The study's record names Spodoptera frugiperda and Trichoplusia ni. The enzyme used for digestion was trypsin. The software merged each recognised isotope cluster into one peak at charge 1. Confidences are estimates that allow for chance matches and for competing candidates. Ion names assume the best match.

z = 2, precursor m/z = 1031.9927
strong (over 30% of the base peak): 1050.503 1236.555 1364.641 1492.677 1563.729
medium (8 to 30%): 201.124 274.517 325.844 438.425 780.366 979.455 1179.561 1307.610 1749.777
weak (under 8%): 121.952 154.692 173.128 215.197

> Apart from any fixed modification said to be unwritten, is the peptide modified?
Negative.

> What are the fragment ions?
m/z 780.366: y7
m/z 979.455: y10 +GAA
m/z 1050.503: y11 +A
m/z 1179.561: y12 +E
m/z 1236.555: y13 +G
m/z 1307.610: y14 +A
m/z 1364.641: y15 +G
m/z 1492.677: y17 +GA
m/z 1563.729: y18 +A
m/z 1749.777: y20 +GE
m/z 201.124: b2 +SL
m/z 173.128: a2

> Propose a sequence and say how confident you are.
1) SLLGEAGAGAGEAGAAGAGQYRE | 99%

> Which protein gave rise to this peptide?
RING-type E3 ubiquitin transferase (LOC113503324, A0A7E5WKW7, Trichoplusia ni), residues 241 to 263.

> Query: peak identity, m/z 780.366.
m/z 780.366 = y7; the last 7 residues (GAGQYRE), charge 1+.